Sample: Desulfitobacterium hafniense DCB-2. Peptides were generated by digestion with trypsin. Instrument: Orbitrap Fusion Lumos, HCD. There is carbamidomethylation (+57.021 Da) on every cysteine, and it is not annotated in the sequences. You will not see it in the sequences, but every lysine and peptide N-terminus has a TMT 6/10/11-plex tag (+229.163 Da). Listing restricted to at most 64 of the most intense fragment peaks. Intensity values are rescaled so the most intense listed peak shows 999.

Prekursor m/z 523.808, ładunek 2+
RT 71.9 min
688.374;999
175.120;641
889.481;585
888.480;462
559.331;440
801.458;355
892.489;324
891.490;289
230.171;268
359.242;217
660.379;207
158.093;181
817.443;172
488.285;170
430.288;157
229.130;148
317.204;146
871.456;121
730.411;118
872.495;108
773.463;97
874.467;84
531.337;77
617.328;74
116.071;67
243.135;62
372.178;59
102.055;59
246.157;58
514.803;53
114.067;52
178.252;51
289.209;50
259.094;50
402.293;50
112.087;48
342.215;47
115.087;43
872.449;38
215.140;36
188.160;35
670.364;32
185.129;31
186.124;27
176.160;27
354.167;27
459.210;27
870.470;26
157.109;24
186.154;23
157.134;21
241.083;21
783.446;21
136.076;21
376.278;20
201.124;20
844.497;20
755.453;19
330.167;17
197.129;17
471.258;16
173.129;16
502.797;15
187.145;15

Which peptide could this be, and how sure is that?
  SLEELAR [99%]

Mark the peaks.
102.055: immonium E
112.087: immonium R-NH3
157.109: y1-H2O
157.134: internal LA-CO
158.093: y1-NH3
175.120: y1
185.129: internal LA
215.140: internal LE-CO
229.130: y2-NH3
230.171: intact tag
241.083: internal EE-H2O
243.135: internal LE
246.157: y2
259.094: internal EE
289.209: a1
317.204: b1
342.215: y3-NH3
354.167: internal LEE-H2O
359.242: y3
372.178: internal LEE
402.293: a2
430.288: b2
471.258: y4-NH3
488.285: y4
514.803: prec-H2O(2+)
531.337: a3
559.331: b3
617.328: y5
660.379: a4
670.364: b4-H2O
688.374: b4
730.411: y6
773.463: a5
783.446: b5-H2O
801.458: b5
844.497: a6
872.495: b6

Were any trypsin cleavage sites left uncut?
It has none.

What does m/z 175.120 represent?
m/z 175.120 is identified as y1, representing the last residue (R), charge 1+.

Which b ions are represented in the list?
b1, b2, b3, b4, b5 and b6.

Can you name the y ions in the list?
y1, y2, y3, y4, y5 and y6.